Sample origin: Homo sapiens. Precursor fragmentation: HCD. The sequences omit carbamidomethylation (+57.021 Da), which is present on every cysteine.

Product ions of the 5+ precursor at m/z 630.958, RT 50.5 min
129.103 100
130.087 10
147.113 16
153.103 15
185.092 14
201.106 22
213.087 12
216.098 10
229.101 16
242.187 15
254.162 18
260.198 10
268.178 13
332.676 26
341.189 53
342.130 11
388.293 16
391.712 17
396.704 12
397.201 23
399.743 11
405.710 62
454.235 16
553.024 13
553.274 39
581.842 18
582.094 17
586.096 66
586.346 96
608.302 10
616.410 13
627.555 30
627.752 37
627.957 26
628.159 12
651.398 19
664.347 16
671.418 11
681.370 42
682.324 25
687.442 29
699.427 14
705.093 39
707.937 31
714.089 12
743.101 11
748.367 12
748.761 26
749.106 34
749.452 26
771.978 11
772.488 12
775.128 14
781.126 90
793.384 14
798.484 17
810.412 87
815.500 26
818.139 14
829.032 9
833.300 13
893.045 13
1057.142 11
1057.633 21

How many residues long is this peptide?
It has 28 residues.

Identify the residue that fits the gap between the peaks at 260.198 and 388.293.
The separation is 128.095, consistent with lysine (K) at residue mass 128.095.

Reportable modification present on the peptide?
No, none to report.

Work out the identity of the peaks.
147.113 → y1 +K
260.198 → y2 +L
388.293 → y3 +K
616.410 → y5 +LD
687.442 → y6 +A
815.500 → y7 +Q
651.398 → y12(2+)
707.937 → y13(2+) +I
771.978 → y14(2+) +K
893.045 → y16(2+) +EL
1057.142 → y19(2+) +TNL
705.093 → y19(3+)
781.126 → y21(3+) +PM
681.370 → b6
341.189 → b6(2+)
810.412 → b7 +E
405.710 → b7(2+)
454.235 → b8(2+) +P
748.367 → b13(2+)
129.103 → y1-18
130.087 → y1-17
242.187 → y2-18
399.743 → y7-17(2+)
699.427 → y13-17(2+)
268.178 → b2-17
664.347 → b6-17
332.676 → b6-17(2+)
793.384 → b7-17
396.704 → b7-18(2+)
397.201 → b7-17(2+)
627.555 → precursor-17(5+)
185.092 → int. PS
201.106 → int. PM-28
213.087 → int. PD
216.098 → int. TN
229.101 → int. PM
254.162 → int. RP
342.130 → int. PDE
627.752 → precursor-17(5+)+i
627.957 → precursor-17(5+)+2i
628.159 → precursor-17(5+)+3i

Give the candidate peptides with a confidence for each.
KRPSPDEPMTNLELKISASLKQALDKLK
Conf.: 99%